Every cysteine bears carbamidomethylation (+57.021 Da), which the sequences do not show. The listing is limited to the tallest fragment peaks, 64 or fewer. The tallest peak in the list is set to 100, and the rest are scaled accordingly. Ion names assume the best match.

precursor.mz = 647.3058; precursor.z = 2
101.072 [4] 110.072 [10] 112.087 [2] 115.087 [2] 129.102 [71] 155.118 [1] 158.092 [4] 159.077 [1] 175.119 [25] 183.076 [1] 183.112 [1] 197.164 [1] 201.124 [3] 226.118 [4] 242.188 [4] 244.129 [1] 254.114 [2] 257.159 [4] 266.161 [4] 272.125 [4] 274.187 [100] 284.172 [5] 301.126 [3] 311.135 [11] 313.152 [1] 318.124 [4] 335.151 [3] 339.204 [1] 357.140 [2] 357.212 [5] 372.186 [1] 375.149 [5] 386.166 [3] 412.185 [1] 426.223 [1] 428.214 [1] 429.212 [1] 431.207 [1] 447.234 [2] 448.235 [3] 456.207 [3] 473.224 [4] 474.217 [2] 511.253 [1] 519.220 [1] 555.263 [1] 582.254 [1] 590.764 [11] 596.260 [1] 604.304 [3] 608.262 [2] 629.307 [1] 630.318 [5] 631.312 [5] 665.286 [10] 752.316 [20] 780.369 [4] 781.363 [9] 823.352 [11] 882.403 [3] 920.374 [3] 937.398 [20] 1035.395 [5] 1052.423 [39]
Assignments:
175.119 y1+ +R
335.151 y2+ +C
448.235 y3+ +L
608.262 y4+ +C
665.286 y5+ +G
752.316 y6+ +S
823.352 y7+ +A
412.185 y7++
937.398 y8+ +N
1052.423 y9+ +D
590.764 y10++ +K
242.188 b2+ +IK
357.212 b3+ +D
158.092 y1-NH3+
318.124 y2-NH3+
431.207 y3-NH3+
920.374 y8-NH3+
1035.395 y9-NH3+
582.254 y10-NH3++
339.204 b3-H2O+
429.212 KDNA internal
112.087 imm(R-NH3)
Match: IKDNASGCLCR (very high, 99%)
Modifications: only the fixed ones | Precursor error: +0.4 ppm | Explained intensity: 37% | From protein: Karyopherin Kap123 (NCU05650, Q7S610) | Organism: Neurospora crassa | Order taken from the database: none

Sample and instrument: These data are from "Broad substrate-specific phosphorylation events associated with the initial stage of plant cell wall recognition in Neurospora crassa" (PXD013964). Sample origin: Neurospora crassa. Experimental condition: strain: FGSC 2489; genotype: wild type; medium: Vogel's salts, pre-grown on 2% sucrose; treatment: glucomannodextrins; dose: 2 mM; time: 2 minute. Digestion protease: trypsin. Data were collected on Q Exactive.